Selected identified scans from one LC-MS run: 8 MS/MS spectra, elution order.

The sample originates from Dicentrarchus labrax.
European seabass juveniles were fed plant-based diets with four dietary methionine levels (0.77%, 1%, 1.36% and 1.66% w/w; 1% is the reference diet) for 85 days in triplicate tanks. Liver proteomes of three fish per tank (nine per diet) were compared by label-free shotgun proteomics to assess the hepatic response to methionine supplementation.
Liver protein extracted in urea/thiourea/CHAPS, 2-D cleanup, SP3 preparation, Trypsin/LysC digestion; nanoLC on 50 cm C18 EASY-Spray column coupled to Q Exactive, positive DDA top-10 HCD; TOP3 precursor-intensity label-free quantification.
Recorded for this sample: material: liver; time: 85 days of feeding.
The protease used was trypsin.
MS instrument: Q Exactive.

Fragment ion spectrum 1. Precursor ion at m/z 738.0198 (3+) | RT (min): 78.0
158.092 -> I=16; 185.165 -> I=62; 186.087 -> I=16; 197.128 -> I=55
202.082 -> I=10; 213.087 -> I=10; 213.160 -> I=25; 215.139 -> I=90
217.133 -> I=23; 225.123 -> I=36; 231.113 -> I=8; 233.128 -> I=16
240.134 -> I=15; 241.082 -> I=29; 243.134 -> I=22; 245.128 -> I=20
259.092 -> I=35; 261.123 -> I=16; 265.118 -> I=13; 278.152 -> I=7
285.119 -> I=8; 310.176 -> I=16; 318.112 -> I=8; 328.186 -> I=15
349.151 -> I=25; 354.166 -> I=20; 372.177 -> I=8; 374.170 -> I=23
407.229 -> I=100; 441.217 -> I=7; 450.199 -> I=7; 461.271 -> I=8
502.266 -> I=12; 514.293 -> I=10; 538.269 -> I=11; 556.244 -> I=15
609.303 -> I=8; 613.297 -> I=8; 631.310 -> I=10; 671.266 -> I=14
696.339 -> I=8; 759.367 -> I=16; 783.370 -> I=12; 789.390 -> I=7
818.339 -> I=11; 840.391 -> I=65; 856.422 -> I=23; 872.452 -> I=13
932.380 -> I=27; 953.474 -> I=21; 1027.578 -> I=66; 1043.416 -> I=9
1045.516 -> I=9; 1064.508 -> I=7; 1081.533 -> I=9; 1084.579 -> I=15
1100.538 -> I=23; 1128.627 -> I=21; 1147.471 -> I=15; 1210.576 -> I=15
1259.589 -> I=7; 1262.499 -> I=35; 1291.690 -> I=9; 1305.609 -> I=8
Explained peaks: 310.176 (y2); 407.229 (y3); 538.269 (y4); 609.303 (y5); 696.339 (y6); 783.370 (y7); 840.391 (y8); 953.474 (y9); 1081.533 (y10); 1210.576 (y11); 856.422 (y15++); 243.134 (b2); 372.177 (b3); 1259.589 (b10); 261.123 (y4-NH3++); 1064.508 (y10-NH3); 225.123 (b2-H2O); 354.166 (b3-H2O); 215.139 (a2); 374.170 (internal EPF); 502.266 (internal PFEK); 631.310 (internal PFEKE); 759.367 (internal PFEKEQ)
Suggested sequence: EIEEPFEKEQIGSSAMPYK [confident, 99%]
Mass error: -1.3 ppm
Further peaks fit a co-eluting peptide: LVDSQNFDDYMK, 2+, precursor 737.83. Ions: 213.160 (b2); 278.152 (y2); 328.186 (b3); 441.217 (y3); 556.244 (y4); 671.266 (y5); 818.339 (y6); 932.380 (y7); 1147.471 (y9); 1262.499 (y10)

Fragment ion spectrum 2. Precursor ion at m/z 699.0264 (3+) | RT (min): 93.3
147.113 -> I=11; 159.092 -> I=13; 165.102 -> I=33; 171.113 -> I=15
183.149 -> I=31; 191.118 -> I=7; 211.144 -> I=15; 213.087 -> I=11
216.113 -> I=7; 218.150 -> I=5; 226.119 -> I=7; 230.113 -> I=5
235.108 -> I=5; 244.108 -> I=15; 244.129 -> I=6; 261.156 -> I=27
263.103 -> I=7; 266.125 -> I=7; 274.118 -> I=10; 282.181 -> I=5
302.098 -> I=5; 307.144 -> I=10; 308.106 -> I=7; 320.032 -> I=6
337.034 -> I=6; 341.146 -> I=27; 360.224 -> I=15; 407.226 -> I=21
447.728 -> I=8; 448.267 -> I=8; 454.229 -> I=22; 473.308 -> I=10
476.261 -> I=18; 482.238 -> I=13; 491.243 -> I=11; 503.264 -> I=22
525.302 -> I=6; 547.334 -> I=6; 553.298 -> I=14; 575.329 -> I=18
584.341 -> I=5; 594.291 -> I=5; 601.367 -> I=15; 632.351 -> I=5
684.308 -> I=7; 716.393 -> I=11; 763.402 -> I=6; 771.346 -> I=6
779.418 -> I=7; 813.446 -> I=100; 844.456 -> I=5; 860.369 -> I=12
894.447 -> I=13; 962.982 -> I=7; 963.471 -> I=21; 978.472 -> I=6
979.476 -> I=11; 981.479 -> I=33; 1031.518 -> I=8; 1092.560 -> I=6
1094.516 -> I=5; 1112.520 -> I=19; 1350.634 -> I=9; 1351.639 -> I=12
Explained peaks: 147.113 (y1); 261.156 (y2); 360.224 (y3); 473.308 (y4); 601.367 (y5); 716.393 (y6); 813.446 (y7); 407.226 (y7++); 1031.518 (y9); 1350.634 (y12); 962.982 (y18++); 171.113 (b2); 244.129 (y2-NH3); 584.341 (y5-NH3); 266.125 (internal AGH); 282.181 (internal PLA); 341.146 (internal PDQ); 454.229 (internal PDQL); 476.261 (internal PLAGH); 553.298 (internal PDQLV); 575.329 (internal PLAGHV); 1351.639 (y12 13C)
Suggested sequence: AVPLAGHVGFDSMPDQLVNK [confident, 99%]
Mass error: +0.3 ppm

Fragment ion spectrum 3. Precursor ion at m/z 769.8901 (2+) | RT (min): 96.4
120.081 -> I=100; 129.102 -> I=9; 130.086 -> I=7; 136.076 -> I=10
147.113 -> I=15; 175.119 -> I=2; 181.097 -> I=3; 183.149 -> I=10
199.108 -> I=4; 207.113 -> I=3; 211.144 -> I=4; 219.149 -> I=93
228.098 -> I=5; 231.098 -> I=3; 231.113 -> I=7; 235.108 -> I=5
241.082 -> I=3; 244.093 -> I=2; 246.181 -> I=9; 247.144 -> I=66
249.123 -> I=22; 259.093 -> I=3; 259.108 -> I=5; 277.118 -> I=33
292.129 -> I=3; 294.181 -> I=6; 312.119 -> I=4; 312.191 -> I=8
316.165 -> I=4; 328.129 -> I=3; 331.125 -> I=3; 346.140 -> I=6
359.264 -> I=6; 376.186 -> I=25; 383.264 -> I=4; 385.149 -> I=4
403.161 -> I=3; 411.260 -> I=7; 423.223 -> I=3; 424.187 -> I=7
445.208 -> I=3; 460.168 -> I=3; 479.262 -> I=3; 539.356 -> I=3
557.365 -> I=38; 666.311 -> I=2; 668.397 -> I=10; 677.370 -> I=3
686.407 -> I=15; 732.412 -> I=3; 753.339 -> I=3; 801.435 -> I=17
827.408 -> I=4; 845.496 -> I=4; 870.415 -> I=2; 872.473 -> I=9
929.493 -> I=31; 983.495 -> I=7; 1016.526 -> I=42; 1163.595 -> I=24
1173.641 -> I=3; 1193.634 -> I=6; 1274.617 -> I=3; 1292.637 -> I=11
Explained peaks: 147.113 (y1); 246.181 (y2); 359.264 (y3); 557.365 (y5); 686.407 (y6); 801.435 (y7); 872.473 (y8); 929.493 (y9); 1016.526 (y10); 1163.595 (y11); 1292.637 (y12); 247.144 (b2); 376.186 (b3); 129.102 (y1-H2O); 130.086 (y1-NH3); 539.356 (y5-H2O); 668.397 (y6-H2O); 1274.617 (y12-H2O); 219.149 (a2); 181.097 (internal PT-H2O); 199.108 (internal PT); 207.113 (internal FS-CO); 235.108 (internal FS); 244.093 (internal GAD); 249.123 (internal FE-CO); 259.108 (internal FE-H2O); 277.118 (internal FE); 292.129 (internal FSG); 294.181 (internal PTL-H2O); 312.191 (internal PTL); 331.125 (internal SGAD); 411.260 (internal PTLV); 424.187 (internal FEF); 120.081 (Imm-F)
Suggested sequence: VFEFSGADEPTLVK [confident, 99%]
Mass error: -0.5 ppm

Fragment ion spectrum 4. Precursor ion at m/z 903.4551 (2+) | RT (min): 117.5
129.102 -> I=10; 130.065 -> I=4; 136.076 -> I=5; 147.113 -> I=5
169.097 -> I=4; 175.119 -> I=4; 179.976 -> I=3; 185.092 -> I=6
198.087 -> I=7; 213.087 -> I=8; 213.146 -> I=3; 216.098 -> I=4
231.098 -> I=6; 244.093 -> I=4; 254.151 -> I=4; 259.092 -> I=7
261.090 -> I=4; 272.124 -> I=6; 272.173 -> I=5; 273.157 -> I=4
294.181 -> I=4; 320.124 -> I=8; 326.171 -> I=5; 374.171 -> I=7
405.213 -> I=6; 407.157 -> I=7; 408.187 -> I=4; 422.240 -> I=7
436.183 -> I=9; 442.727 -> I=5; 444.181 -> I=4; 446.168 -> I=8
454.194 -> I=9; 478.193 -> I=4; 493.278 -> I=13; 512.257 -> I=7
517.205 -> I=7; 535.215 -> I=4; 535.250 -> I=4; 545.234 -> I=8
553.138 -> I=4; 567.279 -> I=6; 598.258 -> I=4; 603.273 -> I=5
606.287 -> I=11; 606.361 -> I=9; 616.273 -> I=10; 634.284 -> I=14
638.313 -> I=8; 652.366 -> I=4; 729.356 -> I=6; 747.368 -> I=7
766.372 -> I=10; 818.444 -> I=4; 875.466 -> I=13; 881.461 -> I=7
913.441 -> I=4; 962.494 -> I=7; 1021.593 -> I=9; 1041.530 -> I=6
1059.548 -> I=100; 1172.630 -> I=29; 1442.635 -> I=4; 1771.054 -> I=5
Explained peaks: 147.113 (y1); 294.181 (y2); 422.240 (y3); 493.278 (y4); 606.361 (y5); 818.444 (y7); 875.466 (y8); 962.494 (y9); 1059.548 (y10); 1172.630 (y11); 216.098 (b3); 478.193 (b5); 535.215 (b6); 634.284 (b7); 747.368 (b8); 129.102 (y1-H2O); 405.213 (y3-NH3); 1041.530 (y10-H2O); 198.087 (b3-H2O); 517.205 (b6-H2O); 616.273 (b7-H2O); 729.356 (b8-H2O); 913.441 (b10-H2O); 606.287 (a7); 185.092 (internal PS); 213.087 (internal PD); 272.124 (internal DGV); 320.124 (internal GFD); 326.171 (internal PDI); 407.157 (internal SGFD); 454.194 (internal PSGPD); 567.279 (internal PSGPDI)
Suggested sequence: ASGFDGVLPSGPDIAQFK [confident, 99%]
Mass error: -2.2 ppm

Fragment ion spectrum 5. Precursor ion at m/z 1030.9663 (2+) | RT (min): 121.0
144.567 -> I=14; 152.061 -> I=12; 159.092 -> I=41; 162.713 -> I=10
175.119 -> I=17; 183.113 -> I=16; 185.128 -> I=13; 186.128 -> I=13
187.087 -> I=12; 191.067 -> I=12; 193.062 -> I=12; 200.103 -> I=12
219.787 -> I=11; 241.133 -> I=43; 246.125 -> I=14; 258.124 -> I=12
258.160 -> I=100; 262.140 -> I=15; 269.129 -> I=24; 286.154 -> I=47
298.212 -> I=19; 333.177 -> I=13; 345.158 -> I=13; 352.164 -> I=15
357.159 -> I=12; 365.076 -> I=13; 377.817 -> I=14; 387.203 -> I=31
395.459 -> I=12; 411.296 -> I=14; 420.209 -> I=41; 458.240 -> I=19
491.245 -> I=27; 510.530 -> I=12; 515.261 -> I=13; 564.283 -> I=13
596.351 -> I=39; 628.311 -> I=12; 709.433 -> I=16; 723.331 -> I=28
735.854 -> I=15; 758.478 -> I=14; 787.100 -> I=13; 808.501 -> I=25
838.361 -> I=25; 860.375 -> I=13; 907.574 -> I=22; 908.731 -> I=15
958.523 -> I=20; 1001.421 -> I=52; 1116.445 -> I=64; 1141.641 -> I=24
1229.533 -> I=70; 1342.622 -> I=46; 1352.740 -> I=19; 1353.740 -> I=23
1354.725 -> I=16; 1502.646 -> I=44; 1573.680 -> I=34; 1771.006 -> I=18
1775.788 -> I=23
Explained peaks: 262.140 (y2); 333.177 (y3); 420.209 (y4); 491.245 (y5); 723.331 (y7); 838.361 (y8); 1001.421 (y9); 1116.445 (y10); 1229.533 (y11); 1342.622 (y12); 1502.646 (y13); 1573.680 (y14); 1775.788 (y16); 286.154 (b2); 387.203 (b3); 258.160 (a2); 345.158 (internal AC[+57.0215]L); 458.240 (internal AC[+57.0215]LL); 159.092 (Imm-W)
Suggested sequence: WVTTAC[+57.0215]LLDYDTMASADK [confident, 99%]
Mass error: -2.4 ppm

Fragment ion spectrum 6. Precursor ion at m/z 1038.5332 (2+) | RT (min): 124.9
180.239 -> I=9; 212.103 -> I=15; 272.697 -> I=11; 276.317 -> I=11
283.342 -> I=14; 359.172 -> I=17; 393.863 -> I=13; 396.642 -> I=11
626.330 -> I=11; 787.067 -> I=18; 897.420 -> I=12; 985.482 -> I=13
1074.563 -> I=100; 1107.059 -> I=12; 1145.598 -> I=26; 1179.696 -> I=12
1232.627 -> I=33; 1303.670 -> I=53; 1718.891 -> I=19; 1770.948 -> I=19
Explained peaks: 1074.563 (y10); 1145.598 (y11); 1232.627 (y12); 1303.670 (y13); 359.172 (b3); 985.482 (b10-NH3); 212.103 (internal PN); 626.330 (internal PNPFGL)
Suggested sequence: FPNPFGLASAPPTTSTAMIR [fairly confident, 90%]
Mass error: +0.4 ppm

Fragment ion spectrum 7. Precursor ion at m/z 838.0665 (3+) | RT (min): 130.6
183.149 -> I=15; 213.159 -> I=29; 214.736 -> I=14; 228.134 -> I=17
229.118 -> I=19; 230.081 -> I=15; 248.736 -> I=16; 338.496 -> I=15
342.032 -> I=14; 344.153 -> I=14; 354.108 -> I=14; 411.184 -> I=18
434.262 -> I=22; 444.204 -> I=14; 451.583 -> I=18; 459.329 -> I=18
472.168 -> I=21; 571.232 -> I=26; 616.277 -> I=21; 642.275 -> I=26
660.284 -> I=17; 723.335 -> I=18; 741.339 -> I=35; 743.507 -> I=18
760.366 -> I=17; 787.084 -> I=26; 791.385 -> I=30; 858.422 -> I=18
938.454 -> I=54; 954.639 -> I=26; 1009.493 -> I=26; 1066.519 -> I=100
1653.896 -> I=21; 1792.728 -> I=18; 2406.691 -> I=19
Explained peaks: 434.262 (y4); 791.385 (y7); 938.454 (y8); 1009.493 (y9); 1066.519 (y10); 660.284 (b7); 858.422 (b9); 472.168 (b5-H2O); 571.232 (b6-H2O); 642.275 (b7-H2O); 741.339 (b8-H2O); 213.159 (internal VL); 229.118 (internal EV)
Suggested sequence: SDGTEVAVVLMDTQGAFDNQSTVK [fairly confident, 90%]
Mass error: -0.9 ppm

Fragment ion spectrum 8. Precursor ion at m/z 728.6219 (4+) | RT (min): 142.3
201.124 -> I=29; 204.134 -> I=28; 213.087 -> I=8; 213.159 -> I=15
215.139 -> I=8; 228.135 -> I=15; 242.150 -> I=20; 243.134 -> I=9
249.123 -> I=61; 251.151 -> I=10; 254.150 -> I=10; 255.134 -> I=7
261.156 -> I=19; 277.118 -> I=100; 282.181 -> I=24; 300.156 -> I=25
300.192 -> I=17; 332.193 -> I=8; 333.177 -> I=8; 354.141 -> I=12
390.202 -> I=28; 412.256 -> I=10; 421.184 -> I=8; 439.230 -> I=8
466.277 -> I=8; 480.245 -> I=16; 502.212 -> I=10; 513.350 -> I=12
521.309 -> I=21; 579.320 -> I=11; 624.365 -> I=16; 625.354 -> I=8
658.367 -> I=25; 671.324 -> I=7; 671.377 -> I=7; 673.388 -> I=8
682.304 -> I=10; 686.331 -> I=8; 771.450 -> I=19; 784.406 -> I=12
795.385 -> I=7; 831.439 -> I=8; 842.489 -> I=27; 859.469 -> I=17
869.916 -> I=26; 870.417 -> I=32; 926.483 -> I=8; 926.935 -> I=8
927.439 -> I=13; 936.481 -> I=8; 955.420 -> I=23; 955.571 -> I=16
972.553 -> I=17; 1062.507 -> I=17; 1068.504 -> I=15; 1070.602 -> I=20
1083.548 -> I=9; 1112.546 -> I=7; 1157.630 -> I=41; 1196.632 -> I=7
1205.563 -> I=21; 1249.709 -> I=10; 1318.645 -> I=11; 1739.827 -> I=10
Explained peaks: 204.134 (y2); 333.177 (y3); 480.245 (y4); 682.304 (y6); 795.385 (y7); 955.420 (y8); 1068.504 (y9); 1205.563 (y10); 1318.645 (y11); 869.916 (y15++); 926.935 (y16++); 1062.507 (y19++); 277.118 (b2); 390.202 (b3); 671.377 (b6-H2O); 249.123 (a2); 282.181 (internal IVS-H2O); 300.192 (internal IVS); 421.184 (internal PDAH); 671.324 (internal PDAHLH); 870.417 (y15++ 13C); 927.439 (y16++ 13C)
Suggested sequence: FEIVSLVGTLNPDAHLHIC[+57.0215]LSDFEGK [confident, 99%]
Mass error: -0.0 ppm